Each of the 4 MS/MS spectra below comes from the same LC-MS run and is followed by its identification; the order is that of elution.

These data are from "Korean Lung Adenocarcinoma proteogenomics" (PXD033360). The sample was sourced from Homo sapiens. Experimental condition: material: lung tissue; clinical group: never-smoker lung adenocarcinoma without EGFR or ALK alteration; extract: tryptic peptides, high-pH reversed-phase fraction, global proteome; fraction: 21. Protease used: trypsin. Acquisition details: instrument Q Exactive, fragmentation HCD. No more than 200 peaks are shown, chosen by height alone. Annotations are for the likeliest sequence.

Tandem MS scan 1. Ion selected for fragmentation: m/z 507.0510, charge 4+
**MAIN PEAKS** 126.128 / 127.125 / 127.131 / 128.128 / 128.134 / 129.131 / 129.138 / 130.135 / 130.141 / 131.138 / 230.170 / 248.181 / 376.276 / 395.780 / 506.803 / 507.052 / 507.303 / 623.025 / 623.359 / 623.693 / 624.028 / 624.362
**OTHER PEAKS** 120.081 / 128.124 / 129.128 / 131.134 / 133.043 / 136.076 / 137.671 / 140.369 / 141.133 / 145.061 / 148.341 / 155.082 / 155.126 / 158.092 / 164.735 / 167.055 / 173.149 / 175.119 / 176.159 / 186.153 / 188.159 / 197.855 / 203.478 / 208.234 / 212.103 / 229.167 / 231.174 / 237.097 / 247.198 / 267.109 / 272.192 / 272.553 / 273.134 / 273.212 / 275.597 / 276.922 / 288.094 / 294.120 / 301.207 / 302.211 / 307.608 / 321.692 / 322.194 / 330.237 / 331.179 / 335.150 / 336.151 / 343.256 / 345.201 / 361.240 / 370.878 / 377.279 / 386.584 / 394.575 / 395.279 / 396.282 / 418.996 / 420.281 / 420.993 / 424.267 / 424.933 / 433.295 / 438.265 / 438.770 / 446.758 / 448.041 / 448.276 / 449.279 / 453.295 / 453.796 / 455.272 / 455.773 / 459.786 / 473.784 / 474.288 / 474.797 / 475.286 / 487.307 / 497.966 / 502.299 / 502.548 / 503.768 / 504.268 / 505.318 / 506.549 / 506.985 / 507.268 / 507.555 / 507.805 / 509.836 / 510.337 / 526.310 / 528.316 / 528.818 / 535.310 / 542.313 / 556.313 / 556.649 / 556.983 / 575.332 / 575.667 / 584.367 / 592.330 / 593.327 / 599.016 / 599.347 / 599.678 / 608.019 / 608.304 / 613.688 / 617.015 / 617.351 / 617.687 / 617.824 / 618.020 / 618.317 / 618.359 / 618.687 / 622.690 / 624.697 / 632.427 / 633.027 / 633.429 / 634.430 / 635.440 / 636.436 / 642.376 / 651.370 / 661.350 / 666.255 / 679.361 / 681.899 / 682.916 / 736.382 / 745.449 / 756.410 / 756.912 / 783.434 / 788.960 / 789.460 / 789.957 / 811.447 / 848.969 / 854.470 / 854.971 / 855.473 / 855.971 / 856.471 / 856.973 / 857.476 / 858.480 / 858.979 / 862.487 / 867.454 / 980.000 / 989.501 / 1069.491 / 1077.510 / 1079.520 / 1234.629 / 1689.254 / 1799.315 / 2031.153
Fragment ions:
y1: 376.28
y3^2: 395.78
y4^2: 453.30
y5^2: 509.84
y10^2: 745.45
y11^2: 788.96
y11^3: 526.31
y12^2: 862.49
y12^3: 575.33
b1: 301.21
b2: 448.28
b3: 535.31
b4: 592.33
b5: 679.36
b6: 736.38
b8^2: 503.77
b10: 1234.63
b10^2: 617.82
b5-H2O: 661.35
b8-NH3: 989.50
a1: 273.21
a2: 420.28
a5: 651.37
prec-H2O^4: 502.30
prec-NH3^4: 502.55
prec^4: 506.80
imm F: 120.08
whole tag: 230.17
tag reporter: 126.13
tag reporter: 127.13
tag reporter: 127.13
tag reporter: 128.12
tag reporter: 128.13
tag reporter: 128.13
tag reporter: 129.13
tag reporter: 129.13
tag reporter: 129.14
tag reporter: 130.14
tag reporter: 130.14
tag reporter: 131.13
tag reporter: 131.14
whole tag isotope: 231.17
b1 isotope: 302.21
y1 isotope: 377.28
y3^2 isotope: 396.28
b2 isotope: 449.28
y4^2 isotope: 453.80
b8^2 isotope: 504.27
prec^4 isotope: 507.05
prec^4 2nd isotope: 507.30
prec^4 3rd isotope: 507.56
y5^2 isotope: 510.34
y12^3 isotope: 575.67
y11^2 isotope: 789.46
Candidate: [TMT6plex]-AFSGSGNRLDGK[TMT6plex]K[TMT6plex] at M+1
Probability: 99%
Protein: Ubiquitin recognition factor in ER-associated degradation protein 1 (UFD1, Q92890) | Position in protein: 227-239 | Neutral mass: 2024.175 Da (M+1 peak)

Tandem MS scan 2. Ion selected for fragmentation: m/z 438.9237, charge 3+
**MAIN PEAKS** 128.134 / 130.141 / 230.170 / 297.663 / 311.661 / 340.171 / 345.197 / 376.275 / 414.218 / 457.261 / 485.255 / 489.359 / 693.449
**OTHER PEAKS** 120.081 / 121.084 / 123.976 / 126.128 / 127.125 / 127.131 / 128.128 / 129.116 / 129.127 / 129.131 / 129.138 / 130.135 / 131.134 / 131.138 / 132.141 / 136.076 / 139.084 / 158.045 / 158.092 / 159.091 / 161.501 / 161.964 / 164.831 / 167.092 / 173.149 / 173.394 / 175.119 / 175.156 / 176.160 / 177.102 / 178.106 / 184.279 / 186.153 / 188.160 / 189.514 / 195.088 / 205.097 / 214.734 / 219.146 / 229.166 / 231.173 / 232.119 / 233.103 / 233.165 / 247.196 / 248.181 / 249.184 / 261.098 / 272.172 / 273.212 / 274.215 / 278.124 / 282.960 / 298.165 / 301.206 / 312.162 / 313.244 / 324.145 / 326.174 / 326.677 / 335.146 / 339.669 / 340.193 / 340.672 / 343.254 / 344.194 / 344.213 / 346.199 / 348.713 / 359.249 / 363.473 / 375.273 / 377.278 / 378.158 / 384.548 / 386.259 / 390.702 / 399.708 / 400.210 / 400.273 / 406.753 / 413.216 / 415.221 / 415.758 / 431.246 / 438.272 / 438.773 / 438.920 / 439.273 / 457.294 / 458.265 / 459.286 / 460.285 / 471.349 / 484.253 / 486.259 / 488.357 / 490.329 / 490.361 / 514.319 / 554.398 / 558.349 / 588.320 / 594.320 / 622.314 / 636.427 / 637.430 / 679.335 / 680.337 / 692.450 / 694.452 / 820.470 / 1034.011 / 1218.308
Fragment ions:
y1: 376.28
y2: 489.36
y3: 636.43
y4: 693.45
y5^2: 415.76
b1: 345.20
b2: 414.22
b3: 485.26
b4: 622.31
b4^2: 311.66
b5: 679.34
b5^2: 340.17
y1-NH3: 359.25
y2-H2O: 471.35
a3: 457.26
a4: 594.32
prec^3: 438.92
internal HG-CO: 167.09
internal GF-CO: 177.10
internal HG: 195.09
internal GF: 205.10
internal S[Dehydrated]AH: 278.12
internal S[Dehydrated]AHG: 335.15
imm F: 120.08
whole tag: 230.17
tag reporter: 126.13
tag reporter: 127.13
tag reporter: 127.13
tag reporter: 128.13
tag reporter: 128.13
tag reporter: 129.13
tag reporter: 129.13
tag reporter: 129.14
tag reporter: 130.14
tag reporter: 130.14
tag reporter: 131.13
tag reporter: 131.14
imm F isotope: 121.08
tag reporter isotope: 132.14
internal GF-CO isotope: 178.11
whole tag isotope: 231.17
b4^2 isotope: 312.16
b5^2 isotope: 340.67
b1 isotope: 346.20
y1 isotope: 377.28
b2 isotope: 415.22
a3 isotope: 458.27
b3 isotope: 486.26
y2 isotope: 490.36
y3 isotope: 637.43
b5 isotope: 680.34
y4 isotope: 694.45
Candidate: [TMT6plex]-DS[Dehydrated]AHGFLK[TMT6plex]
Probability: 90%
Protein: Serotransferrin (TF, P02787) | Position in protein: 316-323 | Neutral mass: 1313.749 Da

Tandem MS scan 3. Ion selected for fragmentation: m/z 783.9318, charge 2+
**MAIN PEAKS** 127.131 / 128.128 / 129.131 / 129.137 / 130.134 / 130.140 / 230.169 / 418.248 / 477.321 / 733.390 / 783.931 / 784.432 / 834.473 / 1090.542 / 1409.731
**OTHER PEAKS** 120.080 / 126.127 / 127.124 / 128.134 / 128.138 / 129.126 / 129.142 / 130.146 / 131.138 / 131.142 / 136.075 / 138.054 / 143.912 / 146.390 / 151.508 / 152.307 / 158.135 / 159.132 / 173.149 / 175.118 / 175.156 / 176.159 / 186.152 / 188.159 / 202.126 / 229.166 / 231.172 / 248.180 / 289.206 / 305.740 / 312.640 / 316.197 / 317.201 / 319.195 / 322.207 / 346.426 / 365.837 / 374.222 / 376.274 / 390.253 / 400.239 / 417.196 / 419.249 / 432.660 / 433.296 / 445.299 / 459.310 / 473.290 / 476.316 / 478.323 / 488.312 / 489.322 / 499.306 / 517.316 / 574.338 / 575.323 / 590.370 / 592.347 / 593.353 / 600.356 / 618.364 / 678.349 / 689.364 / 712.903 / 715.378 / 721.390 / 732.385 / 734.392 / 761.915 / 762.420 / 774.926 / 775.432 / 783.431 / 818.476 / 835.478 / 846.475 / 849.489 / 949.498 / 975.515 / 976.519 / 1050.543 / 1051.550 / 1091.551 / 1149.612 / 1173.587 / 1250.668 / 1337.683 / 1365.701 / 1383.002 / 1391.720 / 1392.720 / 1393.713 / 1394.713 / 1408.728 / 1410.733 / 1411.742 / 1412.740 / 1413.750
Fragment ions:
y1: 376.27
y2: 477.32
y3: 592.35
y4: 721.39
y5: 834.47
y6: 949.50
y7: 1050.54
y8: 1149.61
y9: 1250.67
b1: 317.20
b2: 418.25
b3: 517.32
b4: 618.36
b5: 733.39
b6: 846.48
b7: 975.52
b8: 1090.54
y2-H2O: 459.31
y3-H2O: 574.34
y3-NH3: 575.32
b2-H2O: 400.24
b3-H2O: 499.31
b4-H2O: 600.36
b5-H2O: 715.38
b9-H2O: 1173.59
a1: 289.21
a2: 390.25
a3: 489.32
a4: 590.37
a6: 818.48
prec-H2O^2: 774.93
prec^2: 783.93
internal TVTD: 417.20
whole tag: 230.17
tag reporter: 126.13
tag reporter: 127.12
tag reporter: 127.13
tag reporter: 128.13
tag reporter: 128.13
tag reporter: 128.14
tag reporter: 129.13
tag reporter: 129.13
tag reporter: 129.14
tag reporter: 129.14
tag reporter: 130.13
tag reporter: 130.14
tag reporter: 130.15
tag reporter: 131.14
tag reporter: 131.14
whole tag isotope: 231.17
b2 isotope: 419.25
y2 isotope: 478.32
y3 isotope: 593.35
b5 isotope: 734.39
prec-H2O^2 isotope: 775.43
prec^2 isotope: 784.43
y5 isotope: 835.48
b7 isotope: 976.52
y7 isotope: 1051.55
b8 isotope: 1091.55
Candidate: [TMT6plex]-STVTDLEDTK[TMT6plex]
Probability: 99%
Protein: AP-2 complex subunit alpha-2 (AP2A2, O94973) | Position in protein: 622-631 | Neutral mass: 1565.849 Da

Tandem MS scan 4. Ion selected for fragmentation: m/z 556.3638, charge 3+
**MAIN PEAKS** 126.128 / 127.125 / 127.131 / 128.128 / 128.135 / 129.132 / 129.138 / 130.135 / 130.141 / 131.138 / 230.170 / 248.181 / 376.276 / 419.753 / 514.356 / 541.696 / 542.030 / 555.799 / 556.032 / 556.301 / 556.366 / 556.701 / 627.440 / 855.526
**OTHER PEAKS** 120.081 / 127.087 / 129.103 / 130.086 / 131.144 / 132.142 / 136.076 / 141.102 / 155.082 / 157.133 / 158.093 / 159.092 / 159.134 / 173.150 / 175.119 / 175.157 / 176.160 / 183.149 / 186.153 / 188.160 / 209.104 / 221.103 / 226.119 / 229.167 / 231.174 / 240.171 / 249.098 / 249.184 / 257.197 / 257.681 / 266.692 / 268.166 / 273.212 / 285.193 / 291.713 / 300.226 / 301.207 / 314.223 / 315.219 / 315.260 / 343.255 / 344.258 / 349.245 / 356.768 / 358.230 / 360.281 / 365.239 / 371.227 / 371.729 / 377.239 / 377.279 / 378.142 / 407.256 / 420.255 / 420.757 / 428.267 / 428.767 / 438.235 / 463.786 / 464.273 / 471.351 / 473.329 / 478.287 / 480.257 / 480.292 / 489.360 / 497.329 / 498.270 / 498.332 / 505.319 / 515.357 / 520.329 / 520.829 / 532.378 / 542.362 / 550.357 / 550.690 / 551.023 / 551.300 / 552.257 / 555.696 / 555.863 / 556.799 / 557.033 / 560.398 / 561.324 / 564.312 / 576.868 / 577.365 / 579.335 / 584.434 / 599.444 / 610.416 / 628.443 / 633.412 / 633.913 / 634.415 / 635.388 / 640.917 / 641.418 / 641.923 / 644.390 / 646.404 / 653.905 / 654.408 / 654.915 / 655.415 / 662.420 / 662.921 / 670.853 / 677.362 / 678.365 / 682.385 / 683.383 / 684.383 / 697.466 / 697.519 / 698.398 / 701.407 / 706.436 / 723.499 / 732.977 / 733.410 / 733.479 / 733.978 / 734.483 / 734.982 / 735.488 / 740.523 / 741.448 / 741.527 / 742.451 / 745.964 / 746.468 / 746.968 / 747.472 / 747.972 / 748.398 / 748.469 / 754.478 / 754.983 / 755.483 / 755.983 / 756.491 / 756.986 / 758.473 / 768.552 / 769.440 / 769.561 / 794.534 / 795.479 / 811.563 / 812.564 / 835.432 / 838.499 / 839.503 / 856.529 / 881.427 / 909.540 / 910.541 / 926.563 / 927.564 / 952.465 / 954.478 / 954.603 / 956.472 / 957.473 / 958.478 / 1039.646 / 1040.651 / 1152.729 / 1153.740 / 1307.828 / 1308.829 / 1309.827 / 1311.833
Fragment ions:
y1: 376.28
b1: 301.21
b6: 855.53
b6^2: 428.27
b7: 926.56
b7^2: 463.79
b8: 1039.65
b8^2: 520.33
b9: 1152.73
b9^2: 576.87
b6-NH3: 838.50
b6-NH3^2: 419.75
b7-NH3: 909.54
a1: 273.21
whole tag: 230.17
tag reporter: 126.13
tag reporter: 127.13
tag reporter: 127.13
tag reporter: 128.13
tag reporter: 128.14
tag reporter: 129.13
tag reporter: 129.14
tag reporter: 130.14
tag reporter: 130.14
tag reporter: 131.14
tag reporter: 131.14
tag reporter isotope: 132.14
whole tag isotope: 231.17
y1 isotope: 377.28
b6-NH3^2 isotope: 420.26
b6-NH3^2 2nd isotope: 420.76
b6^2 isotope: 428.77
b8^2 isotope: 520.83
b9^2 isotope: 577.37
b6-NH3 isotope: 839.50
b6 isotope: 856.53
b7-NH3 isotope: 910.54
b7 isotope: 927.56
b8 isotope: 1040.65
b9 isotope: 1153.74
Candidate: [TMT6plex]-ALGREVALLHK[TMT6plex] at M+2
Probability: 90%
Protein: UV radiation resistance-associated gene protein (UVRAG, Q9P2Y5) | Position in protein: 257-267 | Neutral mass: 1666.070 Da (M+2 peak)